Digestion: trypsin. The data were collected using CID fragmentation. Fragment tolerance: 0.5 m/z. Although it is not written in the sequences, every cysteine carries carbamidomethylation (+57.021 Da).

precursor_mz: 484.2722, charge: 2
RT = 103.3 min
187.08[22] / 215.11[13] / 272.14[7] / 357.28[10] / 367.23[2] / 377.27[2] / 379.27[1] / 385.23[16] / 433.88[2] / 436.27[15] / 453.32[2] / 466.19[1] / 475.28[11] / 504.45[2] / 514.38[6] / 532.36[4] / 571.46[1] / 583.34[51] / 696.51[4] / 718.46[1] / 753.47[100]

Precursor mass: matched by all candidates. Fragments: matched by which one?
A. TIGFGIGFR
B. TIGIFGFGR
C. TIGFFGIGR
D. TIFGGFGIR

B, which is TIGIFGFGR. Number of matched b and y ions: 7 for A, 11 for B, 6 for C and 4 for D.

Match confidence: 99%
Assignments: 753.47: y7; 583.34: y5; 187.08: a2; 385.23: b4; 436.27: y4; 215.11: b2 or y2-NH3; 475.28: prec-H2O++; 357.28: a4; 272.14: b3; 514.38: b5-H2O; 532.36: b5; 696.51: y6; 377.27: y7++; 367.23: b4-H2O; 379.27: y3; 718.46: b7-H2O